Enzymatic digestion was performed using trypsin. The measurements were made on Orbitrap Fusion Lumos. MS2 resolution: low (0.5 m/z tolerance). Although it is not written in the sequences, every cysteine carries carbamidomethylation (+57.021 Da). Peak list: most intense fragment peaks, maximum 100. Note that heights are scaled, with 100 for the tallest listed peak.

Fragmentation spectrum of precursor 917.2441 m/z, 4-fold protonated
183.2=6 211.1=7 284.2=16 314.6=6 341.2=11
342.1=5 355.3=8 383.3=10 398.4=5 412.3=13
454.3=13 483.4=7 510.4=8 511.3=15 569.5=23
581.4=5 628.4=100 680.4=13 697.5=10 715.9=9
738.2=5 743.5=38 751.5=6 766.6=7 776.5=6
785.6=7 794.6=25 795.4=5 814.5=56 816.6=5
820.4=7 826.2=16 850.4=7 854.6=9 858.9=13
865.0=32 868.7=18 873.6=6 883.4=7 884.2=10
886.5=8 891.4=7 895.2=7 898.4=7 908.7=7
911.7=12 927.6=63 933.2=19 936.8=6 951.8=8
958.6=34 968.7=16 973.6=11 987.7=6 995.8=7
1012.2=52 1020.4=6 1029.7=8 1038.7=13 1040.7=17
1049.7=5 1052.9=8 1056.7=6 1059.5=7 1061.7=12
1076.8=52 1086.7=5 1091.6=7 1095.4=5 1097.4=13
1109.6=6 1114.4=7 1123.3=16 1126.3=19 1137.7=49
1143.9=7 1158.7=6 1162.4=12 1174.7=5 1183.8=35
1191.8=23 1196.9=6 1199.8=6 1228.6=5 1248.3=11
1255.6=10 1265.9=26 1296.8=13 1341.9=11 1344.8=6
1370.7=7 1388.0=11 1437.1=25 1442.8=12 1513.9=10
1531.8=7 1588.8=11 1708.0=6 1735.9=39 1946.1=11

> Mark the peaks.
y6 = 628.4, y7 = 743.5, y8 = 814.5, y9 = 927.6, y10 = 1040.7, y11 = 1137.7, y11^2+ = 569.5, y13 = 1341.9, y14 = 1442.8, y15 = 1513.9, y16^2+ = 826.2, y20^2+ = 1012.2, y21^2+ = 1061.7, y22^2+ = 1097.4, y29^2+ = 1437.1, y29^3+ = 958.6, b3 = 284.2, b4 = 383.3, b5 = 454.3, b6 = 511.3, b9 = 794.6, b10 = 891.4, b13 = 1158.7, b15 = 1344.8, b20^2+ = 908.7, b26^2+ = 1191.8, b9-H2O = 776.5, b10-H2O = 873.6, a4 = 355.3, a6 = 483.4, y32^3+ or y21-H2O^2+ = 1052.9, b9 13C = 795.4

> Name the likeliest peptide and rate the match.
1) GLIVAGPADPPGLDAEAVTALSHATGFPILADPLSGVR, 0.99

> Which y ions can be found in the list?
y6, y7, y8, y9, y10, y11, y13, y14, y15, y16, y20, y21, y22 and y29.

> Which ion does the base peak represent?
That peak, m/z 628.4, is y6: the last 6 residues (PLSGVR), charge 1+.

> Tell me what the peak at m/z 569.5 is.
m/z 569.5 = y11^2+; the last 11 residues (PILADPLSGVR), charge 2+.

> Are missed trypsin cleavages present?
No site was missed.